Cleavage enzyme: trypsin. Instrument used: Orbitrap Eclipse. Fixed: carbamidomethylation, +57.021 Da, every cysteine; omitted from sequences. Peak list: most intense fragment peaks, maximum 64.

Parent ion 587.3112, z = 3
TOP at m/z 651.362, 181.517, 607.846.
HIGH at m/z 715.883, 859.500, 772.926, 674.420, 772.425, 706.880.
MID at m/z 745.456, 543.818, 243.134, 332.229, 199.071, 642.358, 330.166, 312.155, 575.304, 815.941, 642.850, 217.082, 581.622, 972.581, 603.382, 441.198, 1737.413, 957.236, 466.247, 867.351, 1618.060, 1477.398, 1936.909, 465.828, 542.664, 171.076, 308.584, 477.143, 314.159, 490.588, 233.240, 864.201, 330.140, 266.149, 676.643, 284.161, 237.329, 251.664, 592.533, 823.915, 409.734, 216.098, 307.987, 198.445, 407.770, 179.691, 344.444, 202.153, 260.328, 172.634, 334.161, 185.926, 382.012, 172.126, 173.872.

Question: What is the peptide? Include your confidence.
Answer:
* ESLESGANINAATAVGKK 99%

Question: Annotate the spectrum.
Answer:
ion	m/z
b(2)-H2O+	199.071
internal-SGA	216.098
b(2)+	217.082
internal-LE	243.134
b(3)-H2O+	312.155
internal-SGAN	330.140
b(3)+	330.166
y(3)+	332.229
b(4)-H2O+	441.198
y(11)++	543.818
y(6)+	603.382
y(13)++	607.846
y(14)-H2O++	642.358
y(14)-NH3++	642.850
y(14)++	651.362
y(7)+	674.420
y(15)-H2O++	706.880
y(15)++	715.883
y(8)+	745.456
y(16)++	772.425
y(16)++ M+1	772.926
y(17)++	815.941
y(9)+	859.500
y(10)+	972.581

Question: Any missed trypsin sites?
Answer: Yes; the enzyme missed 1, after K17.

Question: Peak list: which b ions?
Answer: b2 and b3.

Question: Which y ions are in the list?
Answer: y3, y6, y7, y8, y9, y10, y11, y13, y14, y15, y16 and y17.

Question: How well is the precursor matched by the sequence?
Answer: The theoretical m/z is 587.3110, which gives an error of +0.3 ppm.